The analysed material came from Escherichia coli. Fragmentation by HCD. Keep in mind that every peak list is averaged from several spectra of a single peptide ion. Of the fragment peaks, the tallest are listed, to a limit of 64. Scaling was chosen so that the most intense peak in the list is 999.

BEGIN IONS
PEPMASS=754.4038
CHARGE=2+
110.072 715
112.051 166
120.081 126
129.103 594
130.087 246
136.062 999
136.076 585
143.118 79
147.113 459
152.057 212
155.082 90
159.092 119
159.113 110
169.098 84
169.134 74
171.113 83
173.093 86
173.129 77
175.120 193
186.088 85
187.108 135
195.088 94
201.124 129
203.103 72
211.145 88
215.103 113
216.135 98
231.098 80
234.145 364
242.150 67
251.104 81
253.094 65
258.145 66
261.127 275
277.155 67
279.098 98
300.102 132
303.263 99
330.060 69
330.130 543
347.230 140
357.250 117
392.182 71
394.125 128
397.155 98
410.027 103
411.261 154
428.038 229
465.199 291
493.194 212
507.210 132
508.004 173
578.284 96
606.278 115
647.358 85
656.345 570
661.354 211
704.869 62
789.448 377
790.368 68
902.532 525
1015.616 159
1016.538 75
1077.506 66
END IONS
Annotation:
y1 +K: 147.113
y2 +S: 234.145
y3 +L: 347.230
y6 +NAE: 661.354
y7 +K: 789.448
y8 +I: 902.532
y9 +I: 1015.616
y11^2 +DY: 647.358
y12^2 +D: 704.869
b2 +VD: 215.103
b3 +D: 330.130
b4 +Y: 493.194
b5 +I: 606.278
y1-18: 129.103
y1-17: 130.087
y2-18: 216.135
a2: 187.108
a4: 465.199
a5: 578.284
internal DYI: 392.182
internal DDY: 394.125
internal DDYI: 507.210
immonium Y: 136.076
Peptide call: VDDYIIKNAELSK, near certain
Bond coverage: 10 of 12 | Protein match: Pole-localizer protein TmaR (tmaR, P0A8M6) | Protein's organism: Escherichia coli